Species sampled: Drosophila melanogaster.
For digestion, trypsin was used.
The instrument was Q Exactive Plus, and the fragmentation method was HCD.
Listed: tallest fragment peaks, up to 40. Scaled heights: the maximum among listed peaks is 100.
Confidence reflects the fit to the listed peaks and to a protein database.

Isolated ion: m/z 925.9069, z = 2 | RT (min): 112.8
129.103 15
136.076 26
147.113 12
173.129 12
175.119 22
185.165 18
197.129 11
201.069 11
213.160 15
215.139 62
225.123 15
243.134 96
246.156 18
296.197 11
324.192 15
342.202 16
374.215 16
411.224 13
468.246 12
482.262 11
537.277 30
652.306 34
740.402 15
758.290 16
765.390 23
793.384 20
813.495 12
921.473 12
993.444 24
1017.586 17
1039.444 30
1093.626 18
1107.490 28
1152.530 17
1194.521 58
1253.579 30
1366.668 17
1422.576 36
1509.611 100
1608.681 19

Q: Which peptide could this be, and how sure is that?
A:
* ELVSC(+125.05)SNC(+125.05)LDYQAR 99%

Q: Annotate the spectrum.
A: 136.08 -> imm(Y) | 175.12 -> y1+ | 185.17 -> int LV-CO | 213.16 -> int LV | 215.14 -> a2+ | 225.12 -> b2-H2O+ | 243.13 -> b2+ | 246.16 -> y2+ | 324.19 -> b3-H2O+ | 342.20 -> b3+ | 374.22 -> y3+ | 411.22 -> b4-H2O+ | 537.28 -> y4+ | 652.31 -> y5+ | 765.39 -> y6+ | 993.44 -> y7+ | 1107.49 -> y8+ | 1194.52 -> y9+ | 1422.58 -> y10+ | 1509.61 -> y11+ | 1608.68 -> y12+

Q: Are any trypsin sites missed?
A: No missed cleavages.